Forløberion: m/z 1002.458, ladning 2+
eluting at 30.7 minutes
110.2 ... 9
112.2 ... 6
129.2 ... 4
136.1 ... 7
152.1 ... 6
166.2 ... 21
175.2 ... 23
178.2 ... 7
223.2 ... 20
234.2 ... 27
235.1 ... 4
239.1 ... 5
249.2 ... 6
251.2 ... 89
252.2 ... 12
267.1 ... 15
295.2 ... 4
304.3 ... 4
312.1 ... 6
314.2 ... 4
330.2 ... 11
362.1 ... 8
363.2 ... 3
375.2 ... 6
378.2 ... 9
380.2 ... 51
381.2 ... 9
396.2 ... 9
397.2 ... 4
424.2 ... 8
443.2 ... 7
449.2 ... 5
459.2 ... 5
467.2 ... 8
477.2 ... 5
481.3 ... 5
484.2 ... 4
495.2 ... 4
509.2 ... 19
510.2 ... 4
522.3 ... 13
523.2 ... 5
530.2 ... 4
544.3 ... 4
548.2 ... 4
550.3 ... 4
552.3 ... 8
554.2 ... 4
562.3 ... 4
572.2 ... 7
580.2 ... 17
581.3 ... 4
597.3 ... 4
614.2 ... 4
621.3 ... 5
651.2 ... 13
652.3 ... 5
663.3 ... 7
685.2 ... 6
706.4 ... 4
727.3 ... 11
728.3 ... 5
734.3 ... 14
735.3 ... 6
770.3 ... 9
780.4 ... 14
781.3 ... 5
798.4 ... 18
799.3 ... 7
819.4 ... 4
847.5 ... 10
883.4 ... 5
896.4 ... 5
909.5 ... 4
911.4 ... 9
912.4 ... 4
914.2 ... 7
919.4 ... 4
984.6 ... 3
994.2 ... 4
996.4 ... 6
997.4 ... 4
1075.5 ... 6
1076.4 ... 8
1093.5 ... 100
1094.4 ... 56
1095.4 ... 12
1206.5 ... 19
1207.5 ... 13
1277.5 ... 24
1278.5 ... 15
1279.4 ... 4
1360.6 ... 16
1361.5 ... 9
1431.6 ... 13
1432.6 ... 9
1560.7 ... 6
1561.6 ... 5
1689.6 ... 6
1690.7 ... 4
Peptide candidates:
1. LHEEAM[Oxidation]ALPSEEEFAER (99%)
Intensity explained: 61% | Source protein: Ribonuclease E (rne, P21513) | Protein positions: 505-521 | Residues the ladder does not order: L1-H2
Labelled peaks: 175.2: y1 | 304.3: y2 | 375.2: y3 | 522.3: y4 | 651.2: y5 | 909.5: y7 | 996.4: y8 | 1093.5: y9 | 1206.5: y10 | 1277.5: y11 | 251.2: b2 | 380.2: b3 | 509.2: b4 | 580.2: b5 | 727.3: b6 | 798.4: b7 | 911.4: b8 | 1075.5: y9-H2O | 1076.4: y9-NH3 | 362.1: b3-H2O | 562.3: b5-H2O | 223.2: a2 | 481.3: a4 | 552.3: a5 | 770.3: a7 | 883.4: a8 | 780.4: y6 or b7-H2O | 110.2: Imm-H | 381.2: b3 13C | 510.2: b4 13C | 523.2: y4 13C | 581.3: b5 13C | 652.3: y5 13C | 728.3: b6 13C | 799.3: b7 13C | 912.4: b8 13C | 997.4: y8 13C | 1094.4: y9 13C | 1207.5: y10 13C | 1278.5: y11 13C

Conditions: Sample organism: Escherichia coli. The protein sample was treated with trypsin for digestion. Fragmentation was carried out by HCD, with Orbitrap Fusion Lumos as the instrument. The fragment scans are low resolution (about ±0.5 m/z).